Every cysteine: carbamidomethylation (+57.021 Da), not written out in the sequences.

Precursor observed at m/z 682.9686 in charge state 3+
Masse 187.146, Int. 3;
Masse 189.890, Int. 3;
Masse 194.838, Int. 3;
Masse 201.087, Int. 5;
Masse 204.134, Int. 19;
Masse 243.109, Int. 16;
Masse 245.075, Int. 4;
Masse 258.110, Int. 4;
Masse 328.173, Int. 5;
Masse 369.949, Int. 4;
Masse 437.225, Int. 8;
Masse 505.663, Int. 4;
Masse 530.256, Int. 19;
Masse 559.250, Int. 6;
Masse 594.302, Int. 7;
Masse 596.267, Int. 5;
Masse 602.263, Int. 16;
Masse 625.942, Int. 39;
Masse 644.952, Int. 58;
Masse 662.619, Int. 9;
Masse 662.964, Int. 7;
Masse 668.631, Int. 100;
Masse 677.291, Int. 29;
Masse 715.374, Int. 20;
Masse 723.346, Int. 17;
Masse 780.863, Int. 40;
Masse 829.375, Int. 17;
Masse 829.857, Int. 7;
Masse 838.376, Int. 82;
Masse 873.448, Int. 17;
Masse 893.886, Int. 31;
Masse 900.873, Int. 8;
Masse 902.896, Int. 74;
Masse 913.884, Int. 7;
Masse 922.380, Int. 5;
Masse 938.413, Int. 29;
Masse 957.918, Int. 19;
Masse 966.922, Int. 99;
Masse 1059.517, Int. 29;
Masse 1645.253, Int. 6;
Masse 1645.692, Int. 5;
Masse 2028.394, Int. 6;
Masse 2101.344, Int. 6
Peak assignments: 204.134 -> y2 +GK; 715.374 -> y6; 873.448 -> y8 +GT; 437.225 -> y8(2+); 530.256 -> y10(2+) +GE; 594.302 -> y11(2+) +K; 723.346 -> y13(2+) +EE; 780.863 -> y14(2+) +D; 838.376 -> y15(2+) +D; 902.896 -> y16(2+) +E; 602.263 -> y16(3+); 938.413 -> y17(2+) +A; 625.942 -> y17(3+); 966.922 -> y18(2+) +G; 644.952 -> y18(3+); 243.109 -> b3 +(carb)-AGA; 922.380 -> b17(2+); 829.375 -> y15-H2O(2+); 829.857 -> y15-NH3(2+); 893.886 -> y16-H2O(2+); 957.918 -> y18-H2O(2+); 677.291 -> precursor-NH3(3+); 201.087 -> int(AE); 245.075 -> int(ED); 258.110 -> int(GAE)
Top candidate: (carb)-AGAEDDEEKGEGTPREEGK
Certainty: 0.99
Alternative assignments: none found
Modified residues: carbamylation on the N-terminus
Chemical formula: C80H127N25O38
Matched intensity: 76%
Observed mass: 2045.884 Da

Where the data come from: The sample was sourced from Homo sapiens. Sample conditions: run type: fraction series; material: cell lysate tryptic digest; method: 2D SCX-RP UHPLC-MS/MS, long gradients; fraction: SCX 20 mM salt step. Proteins were digested with trypsin. Ions fragmented via HCD.